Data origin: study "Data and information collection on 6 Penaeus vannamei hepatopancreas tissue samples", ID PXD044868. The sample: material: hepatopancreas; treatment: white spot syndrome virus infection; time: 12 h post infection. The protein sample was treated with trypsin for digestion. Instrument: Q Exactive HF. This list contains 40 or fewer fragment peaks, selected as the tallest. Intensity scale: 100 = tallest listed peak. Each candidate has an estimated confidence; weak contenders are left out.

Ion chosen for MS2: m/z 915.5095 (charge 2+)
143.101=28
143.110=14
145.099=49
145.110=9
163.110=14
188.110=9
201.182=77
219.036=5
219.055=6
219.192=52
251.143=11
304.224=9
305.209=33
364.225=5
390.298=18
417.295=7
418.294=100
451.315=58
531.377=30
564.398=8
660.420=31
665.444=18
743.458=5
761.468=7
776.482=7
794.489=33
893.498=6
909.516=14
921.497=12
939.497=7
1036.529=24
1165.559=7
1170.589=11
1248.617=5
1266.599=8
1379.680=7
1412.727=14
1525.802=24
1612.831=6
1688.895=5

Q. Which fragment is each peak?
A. 418.294 b_1; 451.315 y_1; 794.489 y_4; 305.209 whole tag; 660.420 b_3; 531.377 b_2; 1036.529 b_6; 390.298 a_1; 665.444 y_3; 1412.727 y_9; 909.516 y_5; 921.497 b_5; 1170.589 y_7; 564.398 y_2; 1266.599 b_8; 761.468 b_4; 1165.559 b_7; 1379.680 b_9; 776.482 y_4-H2O; 893.498 a_5; 1248.617 b_8-H2O; 743.458 b_4-H2O

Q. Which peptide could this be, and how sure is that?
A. [iTRAQ8plex]-ILETC[Carbamidomethyl]N[Deamidated]ETIK[iTRAQ8plex]
Assignment confidence: high

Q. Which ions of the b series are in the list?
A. b1, b2, b3, b4, b5, b6, b7, b8 and b9.

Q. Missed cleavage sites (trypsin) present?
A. The peptide contains none.

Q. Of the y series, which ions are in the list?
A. y1, y2, y3, y4, y5, y7 and y9.

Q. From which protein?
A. Heat shock 70 kDa protein cognate 4 (C7M84_020402, A0A423SC79), residues 583 to 592 (other genes whose proteins hold it: 1).